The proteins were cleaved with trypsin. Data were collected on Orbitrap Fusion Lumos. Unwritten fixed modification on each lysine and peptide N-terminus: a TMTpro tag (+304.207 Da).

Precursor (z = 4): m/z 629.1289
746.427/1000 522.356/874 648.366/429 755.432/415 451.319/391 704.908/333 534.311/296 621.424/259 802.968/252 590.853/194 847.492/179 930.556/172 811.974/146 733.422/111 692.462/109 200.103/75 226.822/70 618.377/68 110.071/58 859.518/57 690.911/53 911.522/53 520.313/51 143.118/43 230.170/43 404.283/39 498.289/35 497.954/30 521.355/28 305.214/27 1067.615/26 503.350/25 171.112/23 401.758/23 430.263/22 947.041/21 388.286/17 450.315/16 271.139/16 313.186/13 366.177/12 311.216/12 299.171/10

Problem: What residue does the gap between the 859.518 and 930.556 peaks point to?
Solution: The peaks are 71.038 apart, matching alanine (A) with residue mass 71.037.

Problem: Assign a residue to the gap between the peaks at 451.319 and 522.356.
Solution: The interval measures 71.037 and matches alanine (A), residue mass 71.037.

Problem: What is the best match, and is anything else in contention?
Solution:
1) VVDQLAHIDLTLAQAVAK - 99%

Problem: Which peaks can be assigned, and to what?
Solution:
110.071  immonium H
143.118  internal AV-CO
171.112  internal AV
200.103  internal AQ
271.139  internal AQA
299.171  internal QAV
305.214  cleaved tag
311.216  y3++
313.186  internal QLA
366.177  internal HID
404.283  b1
451.319  y1
503.350  b2
522.356  y2
534.311  b7++
590.853  b8++
618.377  b3
621.424  y3
648.366  b9++
692.462  y4
704.908  b10++
755.432  b11++
802.968  b12-H2O++
811.974  b12++
847.492  b13++
859.518  b5
911.522  b14++
930.556  b6
947.041  b15++
1067.615  b7